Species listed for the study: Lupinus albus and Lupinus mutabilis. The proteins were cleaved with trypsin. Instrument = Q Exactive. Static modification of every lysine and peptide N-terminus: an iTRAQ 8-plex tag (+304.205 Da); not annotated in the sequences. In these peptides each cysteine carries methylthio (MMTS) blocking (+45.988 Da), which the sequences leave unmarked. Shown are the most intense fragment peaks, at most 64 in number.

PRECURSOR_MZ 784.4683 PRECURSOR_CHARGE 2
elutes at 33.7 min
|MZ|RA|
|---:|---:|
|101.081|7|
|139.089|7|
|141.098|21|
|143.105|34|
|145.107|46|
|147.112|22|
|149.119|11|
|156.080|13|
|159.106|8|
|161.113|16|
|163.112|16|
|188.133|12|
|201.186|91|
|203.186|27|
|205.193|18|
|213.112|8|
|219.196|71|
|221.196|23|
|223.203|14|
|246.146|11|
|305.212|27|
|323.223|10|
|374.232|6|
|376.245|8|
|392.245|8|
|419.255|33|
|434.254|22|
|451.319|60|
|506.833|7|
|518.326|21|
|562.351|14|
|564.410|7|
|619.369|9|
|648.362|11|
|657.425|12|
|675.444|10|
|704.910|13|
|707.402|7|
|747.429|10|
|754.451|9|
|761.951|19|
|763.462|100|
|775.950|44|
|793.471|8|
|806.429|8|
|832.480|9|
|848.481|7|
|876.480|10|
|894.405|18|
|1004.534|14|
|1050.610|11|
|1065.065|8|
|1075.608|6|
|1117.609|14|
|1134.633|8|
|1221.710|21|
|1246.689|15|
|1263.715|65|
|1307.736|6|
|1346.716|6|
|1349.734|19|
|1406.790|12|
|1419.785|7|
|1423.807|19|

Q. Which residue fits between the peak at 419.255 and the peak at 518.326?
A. The interval measures 99.071 and matches valine (V), residue mass 99.068.

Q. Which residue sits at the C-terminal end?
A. Lysine [K].

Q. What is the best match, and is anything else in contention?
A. NVTQEQLK
ID confidence: 0.99
Alternative assignments: none

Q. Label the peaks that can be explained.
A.
451.32  y1
564.41  y2
1050.61  y6
419.26  b1
518.33  b2
619.37  b3
747.43  b4
876.48  b5
1004.53  b6
1117.61  b7
675.44  y3-NH3
848.48  a5
775.95  precursor-NH3++
305.21  whole tag

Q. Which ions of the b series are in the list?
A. b1, b2, b3, b4, b5, b6 and b7.

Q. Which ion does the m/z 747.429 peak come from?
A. The identity of the m/z 747.429 peak is b4: the first 4 residues (NVTQ), charge 1+.

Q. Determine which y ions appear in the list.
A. y1, y2 and y6.